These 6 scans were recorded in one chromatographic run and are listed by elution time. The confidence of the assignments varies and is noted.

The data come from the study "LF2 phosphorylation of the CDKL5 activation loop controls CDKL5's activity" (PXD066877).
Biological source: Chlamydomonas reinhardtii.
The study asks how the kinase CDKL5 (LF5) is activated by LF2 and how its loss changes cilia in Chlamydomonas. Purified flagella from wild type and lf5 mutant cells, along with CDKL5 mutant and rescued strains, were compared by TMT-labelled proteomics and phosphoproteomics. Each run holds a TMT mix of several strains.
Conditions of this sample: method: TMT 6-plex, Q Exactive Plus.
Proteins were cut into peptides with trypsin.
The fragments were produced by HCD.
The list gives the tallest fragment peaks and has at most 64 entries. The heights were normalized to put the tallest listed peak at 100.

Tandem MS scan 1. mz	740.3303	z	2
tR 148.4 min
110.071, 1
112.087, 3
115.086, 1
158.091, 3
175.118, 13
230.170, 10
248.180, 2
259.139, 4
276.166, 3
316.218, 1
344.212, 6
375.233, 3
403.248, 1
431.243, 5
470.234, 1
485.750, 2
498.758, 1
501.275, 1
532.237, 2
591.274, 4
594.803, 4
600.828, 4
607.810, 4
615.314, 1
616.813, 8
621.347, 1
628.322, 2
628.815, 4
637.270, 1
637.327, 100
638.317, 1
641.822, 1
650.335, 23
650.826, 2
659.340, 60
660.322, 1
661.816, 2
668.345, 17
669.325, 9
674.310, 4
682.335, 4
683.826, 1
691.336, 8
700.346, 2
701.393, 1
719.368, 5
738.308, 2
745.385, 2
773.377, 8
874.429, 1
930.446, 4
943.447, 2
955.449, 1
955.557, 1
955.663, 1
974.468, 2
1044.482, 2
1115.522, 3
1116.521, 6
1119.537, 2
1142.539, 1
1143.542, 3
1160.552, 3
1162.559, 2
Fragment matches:
m/z 175.118: y1
m/z 276.166: y2
m/z 375.233: y3
m/z 344.212: b1
m/z 431.243: b2
m/z 591.274: b3
m/z 738.308: b4
m/z 158.091: y1-NH3
m/z 259.139: y2-NH3
m/z 674.310: b4-CH4SO
m/z 773.377: b5-CH4SO
m/z 316.218: a1
m/z 403.248: a2
m/z 691.336: precursor-H3PO4²⁺
m/z 112.087: imm R-NH3
m/z 230.170: whole tag
First choice: [TMT6plex]-NSC[Carbamidomethyl]M[Oxidation]VT[Phospho]SVTR
Conf.: tentative, 50%
Alternatives: [TMT6plex]-NSC[Carbamidomethyl]M[Oxidation]VTS[Phospho]VTR, tentative, 40%

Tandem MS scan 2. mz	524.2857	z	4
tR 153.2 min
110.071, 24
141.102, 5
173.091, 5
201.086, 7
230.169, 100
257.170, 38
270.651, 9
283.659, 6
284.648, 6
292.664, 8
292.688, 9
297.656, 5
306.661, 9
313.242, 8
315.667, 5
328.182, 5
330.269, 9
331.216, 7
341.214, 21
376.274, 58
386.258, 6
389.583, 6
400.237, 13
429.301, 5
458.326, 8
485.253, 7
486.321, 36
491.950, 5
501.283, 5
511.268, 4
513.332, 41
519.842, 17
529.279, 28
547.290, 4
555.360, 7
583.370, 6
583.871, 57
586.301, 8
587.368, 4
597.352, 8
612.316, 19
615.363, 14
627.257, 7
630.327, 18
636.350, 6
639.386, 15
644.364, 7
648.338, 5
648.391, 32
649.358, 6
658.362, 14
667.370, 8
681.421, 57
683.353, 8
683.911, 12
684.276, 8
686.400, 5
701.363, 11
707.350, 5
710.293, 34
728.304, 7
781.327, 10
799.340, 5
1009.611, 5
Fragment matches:
m/z 376.274: y1
m/z 513.332: y2
m/z 257.170: y2²⁺
m/z 292.688: y3²⁺
m/z 681.421: y4
m/z 341.214: y4²⁺
m/z 519.842: y5²⁺
m/z 555.360: y6²⁺
m/z 583.871: y7²⁺
m/z 389.583: y7³⁺
m/z 648.391: y8²⁺
m/z 683.911: y9²⁺
m/z 331.216: b1
m/z 627.257: b3
m/z 728.304: b4
m/z 799.340: b5
m/z 707.350: b9²⁺
m/z 639.386: y8-H2O²⁺
m/z 400.237: b2-H3PO4
m/z 529.279: b3-H3PO4
m/z 630.327: b4-H3PO4
m/z 710.293: b4-H2O
m/z 701.363: b5-H3PO4
m/z 781.327: b5-H2O
m/z 658.362: b9-H3PO4²⁺
m/z 173.091: internal TA
m/z 201.086: internal AE
m/z 429.301: internal AK[TMT6plex]
m/z 486.321: internal GAK[TMT6plex]
m/z 583.370: internal GAK[TMT6plex]P
m/z 615.363: internal EGAK[TMT6plex]
m/z 110.071: imm H
m/z 230.169: whole tag
First choice: [TMT6plex]-TS[Phospho]ETAEGAK[TMT6plex]PAHK[TMT6plex]
Conf.: good, 95%
Alternatives: [TMT6plex]-T[Phospho]SETAEGAK[TMT6plex]PAHK[TMT6plex], speculative, 5%

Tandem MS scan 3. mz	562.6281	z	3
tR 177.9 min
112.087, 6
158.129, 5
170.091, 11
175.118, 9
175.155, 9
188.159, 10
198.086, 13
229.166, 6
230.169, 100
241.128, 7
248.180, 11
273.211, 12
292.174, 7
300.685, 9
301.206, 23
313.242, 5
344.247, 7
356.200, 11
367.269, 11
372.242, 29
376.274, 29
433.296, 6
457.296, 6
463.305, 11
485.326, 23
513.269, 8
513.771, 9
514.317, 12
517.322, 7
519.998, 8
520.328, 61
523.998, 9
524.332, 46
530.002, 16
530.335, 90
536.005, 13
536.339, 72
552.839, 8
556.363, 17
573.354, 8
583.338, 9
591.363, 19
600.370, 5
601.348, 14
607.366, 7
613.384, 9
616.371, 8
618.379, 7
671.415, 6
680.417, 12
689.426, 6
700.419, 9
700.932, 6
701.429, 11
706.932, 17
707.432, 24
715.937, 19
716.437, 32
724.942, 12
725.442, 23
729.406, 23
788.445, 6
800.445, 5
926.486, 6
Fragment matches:
m/z 376.274: y1
m/z 463.305: y2
m/z 520.328: y3
m/z 591.363: y4
m/z 457.296: b3
m/z 514.317: b4
m/z 601.348: b5
m/z 729.406: b6
m/z 800.445: b7
m/z 573.354: y4-H2O
m/z 788.445: y7-H3PO4
m/z 583.338: b5-H2O
m/z 926.486: b9-H3PO4
m/z 230.169: whole tag
First choice: [TMT6plex]-IGGGSQAGS[Phospho]AAGSK[TMT6plex]
Conf.: firm, 99%

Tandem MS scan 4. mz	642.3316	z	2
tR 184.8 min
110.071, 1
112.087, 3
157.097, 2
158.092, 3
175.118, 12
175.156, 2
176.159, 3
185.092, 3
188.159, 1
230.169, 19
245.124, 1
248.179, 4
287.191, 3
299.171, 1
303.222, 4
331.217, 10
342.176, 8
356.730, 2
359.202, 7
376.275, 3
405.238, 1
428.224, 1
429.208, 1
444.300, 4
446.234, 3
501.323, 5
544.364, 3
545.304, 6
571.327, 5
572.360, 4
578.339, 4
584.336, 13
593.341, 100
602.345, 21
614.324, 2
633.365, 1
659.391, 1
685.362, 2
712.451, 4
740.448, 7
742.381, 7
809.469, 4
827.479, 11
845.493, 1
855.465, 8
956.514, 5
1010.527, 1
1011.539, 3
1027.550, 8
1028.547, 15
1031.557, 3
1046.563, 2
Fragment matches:
m/z 175.118: y1
m/z 359.202: y3
m/z 446.234: y4
m/z 545.304: y5
m/z 331.217: b1
m/z 444.300: b2
m/z 501.323: b3
m/z 572.360: b4
m/z 158.092: y1-NH3
m/z 245.124: y2-NH3
m/z 342.176: y3-NH3
m/z 428.224: y4-H2O
m/z 429.208: y4-NH3
m/z 614.324: y6-H3PO4
m/z 685.362: y7-H3PO4
m/z 742.381: y8-H3PO4
m/z 855.465: y9-H3PO4
m/z 740.448: b6-H3PO4
m/z 827.479: b7-H3PO4
m/z 303.222: a1
m/z 544.364: a4
m/z 593.341: precursor-H3PO4²⁺
m/z 157.097: internal SP-CO
m/z 185.092: internal SP
m/z 112.087: imm R-NH3
m/z 230.169: whole tag
First choice: [TMT6plex]-TLGAS[Phospho]VSPSR
Conf.: good, 95%
Alternatives: [TMT6plex]-TLGASVS[Phospho]PSR, speculative, 5%

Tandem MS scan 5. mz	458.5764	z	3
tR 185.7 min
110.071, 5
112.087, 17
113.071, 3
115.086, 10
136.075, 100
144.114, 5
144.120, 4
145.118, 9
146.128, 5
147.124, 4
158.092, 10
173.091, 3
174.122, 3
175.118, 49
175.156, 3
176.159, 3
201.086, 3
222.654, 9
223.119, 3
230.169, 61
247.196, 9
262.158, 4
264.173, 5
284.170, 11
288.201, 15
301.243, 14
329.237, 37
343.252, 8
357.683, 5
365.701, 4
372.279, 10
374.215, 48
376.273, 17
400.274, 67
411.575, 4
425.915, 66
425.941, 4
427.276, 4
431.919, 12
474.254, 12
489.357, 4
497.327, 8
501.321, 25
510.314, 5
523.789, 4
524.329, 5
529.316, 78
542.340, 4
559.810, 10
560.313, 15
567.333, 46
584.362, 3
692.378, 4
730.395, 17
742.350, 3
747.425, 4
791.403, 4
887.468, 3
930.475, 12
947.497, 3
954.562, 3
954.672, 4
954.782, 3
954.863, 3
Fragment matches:
m/z 175.118: y1
m/z 288.201: y2
m/z 222.654: y3²⁺
m/z 329.237: b1
m/z 400.274: b2
m/z 529.316: b3
m/z 692.378: b4
m/z 158.092: y1-NH3
m/z 427.276: y3-NH3
m/z 264.173: y4-H3PO4²⁺
m/z 584.362: y5-H3PO4
m/z 747.425: y6-H3PO4
m/z 374.215: y6-H3PO4²⁺
m/z 947.497: y8-H3PO4
m/z 474.254: y8-H3PO4²⁺
m/z 301.243: a1
m/z 372.279: a2
m/z 501.321: a3
m/z 425.915: precursor-H3PO4³⁺
m/z 173.091: internal AE-CO
m/z 201.086: internal AE
m/z 112.087: imm R-NH3
m/z 136.075: imm Y
m/z 230.169: whole tag
First choice: [TMT6plex]-VAEYGT[Phospho]RLR
Conf.: firm, 99%

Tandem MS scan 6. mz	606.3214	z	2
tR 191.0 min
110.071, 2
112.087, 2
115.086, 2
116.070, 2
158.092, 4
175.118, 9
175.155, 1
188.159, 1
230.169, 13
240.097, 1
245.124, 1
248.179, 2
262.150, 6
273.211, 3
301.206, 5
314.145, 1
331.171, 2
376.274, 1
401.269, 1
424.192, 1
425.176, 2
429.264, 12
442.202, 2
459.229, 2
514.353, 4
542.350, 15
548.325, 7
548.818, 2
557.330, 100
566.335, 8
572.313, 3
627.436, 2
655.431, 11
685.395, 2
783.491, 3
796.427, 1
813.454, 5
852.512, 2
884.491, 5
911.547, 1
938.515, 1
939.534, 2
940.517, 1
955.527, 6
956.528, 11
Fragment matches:
m/z 175.118: y1
m/z 262.150: y2
m/z 301.206: b1
m/z 429.264: b2
m/z 542.350: b3
m/z 655.431: b4
m/z 783.491: b5
m/z 158.092: y1-NH3
m/z 245.124: y2-NH3
m/z 331.171: y3-H3PO4
m/z 459.229: y4-H3PO4
m/z 572.313: y5-H3PO4
m/z 685.395: y6-H3PO4
m/z 813.454: y7-H3PO4
m/z 852.512: b6-H3PO4
m/z 939.534: b7-H3PO4
m/z 273.211: a1
m/z 401.269: a2
m/z 514.353: a3
m/z 627.436: a4
m/z 557.330: precursor-H3PO4²⁺
m/z 112.087: imm R-NH3
m/z 230.169: whole tag
First choice: [TMT6plex]-AQLLQS[Phospho]SR
Conf.: firm, 99%